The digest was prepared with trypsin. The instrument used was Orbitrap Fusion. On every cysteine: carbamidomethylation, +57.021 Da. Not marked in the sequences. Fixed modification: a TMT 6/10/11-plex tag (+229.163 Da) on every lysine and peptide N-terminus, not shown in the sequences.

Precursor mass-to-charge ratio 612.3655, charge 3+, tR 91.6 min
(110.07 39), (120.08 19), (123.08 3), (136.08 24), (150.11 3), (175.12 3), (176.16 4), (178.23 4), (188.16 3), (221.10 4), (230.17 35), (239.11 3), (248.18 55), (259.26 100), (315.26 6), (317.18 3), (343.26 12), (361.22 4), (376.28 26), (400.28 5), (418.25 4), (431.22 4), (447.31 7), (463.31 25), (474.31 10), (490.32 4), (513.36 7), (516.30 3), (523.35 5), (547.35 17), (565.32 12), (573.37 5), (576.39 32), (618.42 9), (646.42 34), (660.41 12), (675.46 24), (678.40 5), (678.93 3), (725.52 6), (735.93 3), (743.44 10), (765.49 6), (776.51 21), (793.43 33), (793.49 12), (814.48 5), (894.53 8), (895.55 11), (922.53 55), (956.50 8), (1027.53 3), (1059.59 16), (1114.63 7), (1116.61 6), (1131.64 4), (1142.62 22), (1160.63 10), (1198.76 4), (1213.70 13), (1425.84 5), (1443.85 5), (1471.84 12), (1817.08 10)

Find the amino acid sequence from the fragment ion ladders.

Charge 3+ and m/z 612.3655 put the neutral mass of the precursor at 1834.075 Da.

With water plus a proton (19.018) as the starting point, the y ladder from the C-terminus reads:
y1 376.28: +357.26 = K(+229.16)
y2 463.31: +87.03 = S
y3 576.39: +113.08 = L/I
y4 675.46: +99.07 = V
y5 776.51: +101.05 = T
Taking the last y ion from MH+ leaves 1058.57 = residues not identified by this step

Start at 1.007 (a proton) and follow the b series from the N-terminus:
b1 343.26: +342.25 = L/I with the terminal +229.16
b2 490.32: +147.06 = F
b3 547.35: +57.03 = G
b4 646.42: +99.07 = V
b5 793.49: +147.07 = F
b6 922.53: +129.04 = E
b7 1059.59: +137.06 = H
b8 1160.63: +101.04 = T

Match = IFGVFEHTVLSK, mass (calc.) = 1834.076 Da. The steps do not tell L from I, so the letters chosen there are not shown by the ladders.

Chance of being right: 99%
Peaks accounted for:
imm H 110.07
imm F 120.08
internal-HT-H2O 221.10
cleaved tag 230.17
internal-HT 239.11
a1 315.26
b1 343.26
y1 376.28
y2 463.31
b2 490.32
b3 547.35
y3 576.39
a4 618.42
b4 646.42
y4 675.46
a5 765.49
y5 776.51
b5 793.49
a6 894.53
b6 922.53
b7 1059.59
b8-H2O 1142.62
b8 1160.63
Another precursor seems to contribute: TSFLDYAM[+15.9949]SVIVSR/3 at m/z 611.99, with y1 175.12, y3 361.22, b2 418.25, y4 474.31, b3 565.32, y5 573.37, y6 660.41, b4 678.40, b5 793.43, b6 956.50, b7 1027.53